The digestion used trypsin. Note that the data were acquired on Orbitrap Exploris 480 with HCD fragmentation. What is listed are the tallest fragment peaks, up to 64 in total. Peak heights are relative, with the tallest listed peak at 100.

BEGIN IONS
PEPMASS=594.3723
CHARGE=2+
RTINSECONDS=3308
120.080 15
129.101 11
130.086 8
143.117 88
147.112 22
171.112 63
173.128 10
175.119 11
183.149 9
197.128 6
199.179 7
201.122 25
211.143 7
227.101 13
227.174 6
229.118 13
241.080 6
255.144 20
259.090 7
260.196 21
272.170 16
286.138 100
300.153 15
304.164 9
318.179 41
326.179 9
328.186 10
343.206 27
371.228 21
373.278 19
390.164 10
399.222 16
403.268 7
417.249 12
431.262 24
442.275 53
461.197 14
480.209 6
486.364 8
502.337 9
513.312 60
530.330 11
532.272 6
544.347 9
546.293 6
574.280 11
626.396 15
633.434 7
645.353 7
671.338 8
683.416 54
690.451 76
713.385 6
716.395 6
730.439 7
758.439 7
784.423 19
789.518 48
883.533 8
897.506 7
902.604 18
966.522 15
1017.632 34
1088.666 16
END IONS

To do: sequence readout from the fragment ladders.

The neutral mass of the precursor (m/z 594.3723, 2+) is 1186.730 Da.

Reading the y ions from the C-terminus, with water plus a proton (19.018) as the start:
y1 147.112: +128.094 = K
y2 260.196: +113.084 = L/I
y3 373.278: +113.082 = L/I
y4 486.364: +113.086 = L/I
y5 633.434: +147.070 = F
y6 690.451: +57.017 = G
y7 789.518: +99.067 = V
y8 902.604: +113.086 = L/I
y9 1017.632: +115.028 = D
y10 1088.666: +71.034 = A
MH+ - last y ion: 99.07 = V

From a start of one proton (1.007), the b ions read from the N-terminal end:
b2 171.112: +170.105 = a gap that may be A + V, or G + L/I (this step gives no order)
b3 286.138: +115.026 = D
b4 399.222: +113.084 = L/I

The peptide that matches is VADLVGFLLLK, with a calculated mass of 1186.733 Da. The ladders do not distinguish L from I.

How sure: 0.99
Explained peaks: imm(F) (120.080), y1-H2O (129.101), y1-NH3 (130.086), a2 (143.117), y1 (147.112), b2 (171.112), internal LL-CO (199.179), internal DL-CO (201.122), internal LL (227.174), internal DL (229.118), y2 (260.196), b3 (286.138), internal ADL (300.153), internal VGF (304.164), internal GFL (318.179), internal DLV (328.186), a4 (371.228), y3 (373.278), b4 (399.222), internal LVGF (417.249), internal GFLL (431.262), y4 (486.364), y5 (633.434), y6 (690.451), y7 (789.518), y8 (902.604), y9 (1017.632), y10 (1088.666)